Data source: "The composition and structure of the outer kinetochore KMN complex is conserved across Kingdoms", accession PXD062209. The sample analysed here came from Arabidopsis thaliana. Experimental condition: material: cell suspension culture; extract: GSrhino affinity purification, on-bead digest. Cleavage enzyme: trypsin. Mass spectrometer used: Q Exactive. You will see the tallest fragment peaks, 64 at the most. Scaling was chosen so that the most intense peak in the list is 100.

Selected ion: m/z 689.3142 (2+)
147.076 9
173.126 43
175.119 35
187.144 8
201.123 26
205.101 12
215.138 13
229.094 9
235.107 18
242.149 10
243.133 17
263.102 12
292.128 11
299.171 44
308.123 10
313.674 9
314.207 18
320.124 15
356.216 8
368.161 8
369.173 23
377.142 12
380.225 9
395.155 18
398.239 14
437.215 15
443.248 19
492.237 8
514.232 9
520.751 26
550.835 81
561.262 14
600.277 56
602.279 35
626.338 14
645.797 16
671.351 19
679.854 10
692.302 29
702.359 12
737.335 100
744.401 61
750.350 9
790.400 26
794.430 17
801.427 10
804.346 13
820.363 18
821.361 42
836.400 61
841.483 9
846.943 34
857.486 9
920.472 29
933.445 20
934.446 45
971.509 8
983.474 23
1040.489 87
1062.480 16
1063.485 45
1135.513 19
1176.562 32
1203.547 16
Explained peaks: 147.076 is a2 | 175.119 is y1 | 308.123 is SYG internal | 320.124 is b3-H2O | 368.161 is YGF internal | 369.173 is y5++ | 377.142 is b4-H2O | 395.155 is b4 | 437.215 is y3 | 492.237 is y7++ | 520.751 is y8++ | 600.277 is y4 | 602.279 is y9++ | 645.797 is y10++ | 737.335 is y5 | 836.400 is y6 | 983.474 is y7 | 1040.489 is y8 | 1203.547 is y9
First choice: SSYGFVHYFDR
Posterior probability: 0.99
PTMs: none
Molecular formula: C65H84N16O18
Calculated mass: 1376.6149 Da
Precursor mass error: -0.8 ppm
Explained intensity: 38%
Backbone bonds with an ion: 9 of 10
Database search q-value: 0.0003
Neutral mass: 1376.614 Da
Residues whose order the peaks leave open: F9-D10